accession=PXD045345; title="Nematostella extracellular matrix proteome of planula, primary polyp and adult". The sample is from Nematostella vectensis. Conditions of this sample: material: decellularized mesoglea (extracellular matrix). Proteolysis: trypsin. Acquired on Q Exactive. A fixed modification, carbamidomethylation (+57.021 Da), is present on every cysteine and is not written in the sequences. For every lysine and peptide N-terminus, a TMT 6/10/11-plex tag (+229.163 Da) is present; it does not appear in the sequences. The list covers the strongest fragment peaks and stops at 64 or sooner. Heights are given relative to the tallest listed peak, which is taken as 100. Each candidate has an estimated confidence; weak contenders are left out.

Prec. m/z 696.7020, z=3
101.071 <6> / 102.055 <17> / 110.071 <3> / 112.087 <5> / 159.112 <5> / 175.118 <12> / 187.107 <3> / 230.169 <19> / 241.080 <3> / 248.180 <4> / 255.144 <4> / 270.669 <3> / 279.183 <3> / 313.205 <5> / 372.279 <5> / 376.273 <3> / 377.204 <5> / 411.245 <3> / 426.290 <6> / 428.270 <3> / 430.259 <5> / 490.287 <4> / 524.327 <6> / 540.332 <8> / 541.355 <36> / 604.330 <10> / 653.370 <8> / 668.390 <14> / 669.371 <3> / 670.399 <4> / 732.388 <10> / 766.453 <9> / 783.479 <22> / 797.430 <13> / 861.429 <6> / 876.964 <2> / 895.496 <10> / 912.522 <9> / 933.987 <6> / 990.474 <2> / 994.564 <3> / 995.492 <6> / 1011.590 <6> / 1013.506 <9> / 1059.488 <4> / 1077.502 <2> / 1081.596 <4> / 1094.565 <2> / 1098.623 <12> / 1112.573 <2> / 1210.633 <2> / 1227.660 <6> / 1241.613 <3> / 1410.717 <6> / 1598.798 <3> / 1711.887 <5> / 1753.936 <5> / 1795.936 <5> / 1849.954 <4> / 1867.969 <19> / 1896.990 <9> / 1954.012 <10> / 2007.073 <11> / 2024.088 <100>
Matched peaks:
y1 +R: 175.118
y3 +RP: 428.270
y4 +L: 541.355
y5 +E: 670.399
y6 +L: 783.479
y7 +E: 912.522
y8 +V: 1011.590
y9 +S: 1098.623
y10 +E: 1227.660
y13 +NQE: 1598.798
y14 +L: 1711.887
b1 +M[Oxidation]: 377.204
b2 +L: 490.287
b3 +N: 604.330
b4 +Q: 732.388
b5 +E: 861.429
b6 +E: 990.474
b7 +S: 1077.502
y2-NH3: 255.144
y3-NH3: 411.245
y4-NH3: 524.327
y5-NH3: 653.370
y6-NH3: 766.453
y7-NH3: 895.496
y8-NH3: 994.564
y9-NH3: 1081.596
y10-NH3: 1210.633
b2-CH4SO: 426.290
b3-CH4SO: 540.332
b4-CH4SO: 668.390
b5-CH4SO: 797.430
b7-CH4SO: 1013.506
b7-H2O: 1059.488
b8-CH4SO: 1112.573
b9-CH4SO: 1241.613
int. SV-CO: 159.112
int. SV: 187.107
imm. Q: 101.071
imm. E: 102.055
imm. R-NH3: 112.087
cleaved tag: 230.169
Peptide matches:
1) M[Oxidation]LNQEESVELELRPR	0.99
Modified residues: oxidation on M1 | Elemental formula: C85[13C]4H151N24[15N]O30S | Matched intensity: 59% | Backbone bonds with an ion: 13 of 14 | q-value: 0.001 | Protein's organism: Nematostella vectensis | Observed mass: 2087.084 Da | Termini: one end was not made by the enzyme